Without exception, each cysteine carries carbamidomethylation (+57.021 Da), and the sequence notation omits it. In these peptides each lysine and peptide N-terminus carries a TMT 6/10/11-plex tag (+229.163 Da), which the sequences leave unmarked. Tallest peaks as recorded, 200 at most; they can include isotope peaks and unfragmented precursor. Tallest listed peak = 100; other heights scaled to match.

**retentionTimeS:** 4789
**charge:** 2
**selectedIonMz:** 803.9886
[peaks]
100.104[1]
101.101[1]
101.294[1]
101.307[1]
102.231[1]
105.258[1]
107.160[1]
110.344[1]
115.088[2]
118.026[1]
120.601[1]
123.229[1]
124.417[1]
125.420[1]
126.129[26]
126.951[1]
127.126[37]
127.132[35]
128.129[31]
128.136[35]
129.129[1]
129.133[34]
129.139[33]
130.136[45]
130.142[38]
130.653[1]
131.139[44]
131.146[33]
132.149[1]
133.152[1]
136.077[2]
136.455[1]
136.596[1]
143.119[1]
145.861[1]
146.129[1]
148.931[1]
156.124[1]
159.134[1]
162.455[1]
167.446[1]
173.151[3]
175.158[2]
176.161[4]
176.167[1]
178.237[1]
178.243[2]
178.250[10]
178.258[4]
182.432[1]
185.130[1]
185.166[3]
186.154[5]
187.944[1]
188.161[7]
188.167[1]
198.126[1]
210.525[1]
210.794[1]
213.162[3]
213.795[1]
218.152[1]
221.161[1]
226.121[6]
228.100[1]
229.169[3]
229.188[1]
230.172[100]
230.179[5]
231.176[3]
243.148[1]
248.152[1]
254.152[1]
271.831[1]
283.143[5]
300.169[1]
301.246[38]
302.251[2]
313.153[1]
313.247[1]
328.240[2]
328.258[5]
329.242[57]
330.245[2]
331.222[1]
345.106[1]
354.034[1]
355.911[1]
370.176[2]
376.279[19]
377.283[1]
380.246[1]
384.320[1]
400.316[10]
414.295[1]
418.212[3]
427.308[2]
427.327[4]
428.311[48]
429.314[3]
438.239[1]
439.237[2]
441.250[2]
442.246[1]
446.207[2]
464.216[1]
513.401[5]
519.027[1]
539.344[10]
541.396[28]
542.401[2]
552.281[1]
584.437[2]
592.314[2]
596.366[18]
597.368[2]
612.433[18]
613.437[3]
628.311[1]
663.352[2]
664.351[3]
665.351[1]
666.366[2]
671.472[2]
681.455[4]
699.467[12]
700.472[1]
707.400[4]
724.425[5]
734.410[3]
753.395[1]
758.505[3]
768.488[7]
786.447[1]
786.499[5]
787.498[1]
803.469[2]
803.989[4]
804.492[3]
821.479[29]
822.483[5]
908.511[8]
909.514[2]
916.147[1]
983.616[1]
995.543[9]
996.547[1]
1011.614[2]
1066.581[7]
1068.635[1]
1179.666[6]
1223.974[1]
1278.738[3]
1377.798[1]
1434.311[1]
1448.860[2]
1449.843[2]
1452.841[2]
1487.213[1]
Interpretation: VVLASSPQGYK
Confidence: almost certain, 99%
Not ruled out: none found
Modifications: only the fixed ones
Chemical formula: C68[13C]8H125N15[15N]2O20
Bonds covered: 10 of 10
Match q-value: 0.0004
Protein match: DUF3800 domain-containing protein (Dhaf_2004, B8FRC6)
Residues: 315-325
Organism: Desulfitobacterium hafniense
Peak identities:
  376.279 y(1)
  539.344 y(2)
  596.366 y(3)
  724.425 y(4)
  821.479 y(5)
  908.511 y(6)
  995.543 y(7)
  1066.581 y(8)
  1179.666 y(9)
  1278.738 y(10)
  329.242 b(1)
  428.311 b(2)
  541.396 b(3)
  612.433 b(4)
  699.467 b(5)
  786.499 b(6)
  1011.614 b(8)
  1068.635 b(9)
  707.400 y(4)-17
  681.455 b(5)-18
  768.488 b(6)-18
  301.246 a(1)
  400.316 a(2)
  513.401 a(3)
  584.437 a(4)
  671.472 a(5)
  758.505 a(6)
  983.616 a(8)
  803.989 prec^2+
  185.130 internal-LA
  185.166 internal-VL-28
  198.126 internal-PQ-28
  213.162 internal-VL
  226.121 internal-PQ
  283.143 internal-PQG
  313.153 internal-SPQ
  370.176 internal-SPQG
  446.207 internal-PQGY
  136.077 imm(Y)
  230.172 tag ion
  126.129 reporter ion
  127.126 reporter ion
  127.132 reporter ion
  128.129 reporter ion
  128.136 reporter ion
  129.129 reporter ion
  129.133 reporter ion
  129.139 reporter ion
  130.136 reporter ion
  130.142 reporter ion
  131.139 reporter ion
  131.146 reporter ion
  132.149 reporter ion iso1
  231.176 tag ion iso1
  302.251 a(1) iso1
  330.245 b(1) iso1
  377.283 y(1) iso1
  429.314 b(2) iso1
  542.401 b(3) iso1
  597.368 y(3) iso1
  613.437 b(4) iso1
  700.472 b(5) iso1
  787.498 b(6) iso1
  804.492 prec^2+ iso1
  822.483 y(5) iso1
  909.514 y(6) iso1
  996.547 y(7) iso1

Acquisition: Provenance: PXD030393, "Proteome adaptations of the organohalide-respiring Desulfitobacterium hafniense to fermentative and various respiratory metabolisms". Sample from Desulfitobacterium hafniense DCB-2. Conditions of this sample: strain: DCB-2; material: cells; extract: OFF-Gel peptide fraction; fraction: 12. Enzyme: trypsin. Spectra were acquired by HCD fragmentation; the instrument was Orbitrap Fusion Lumos.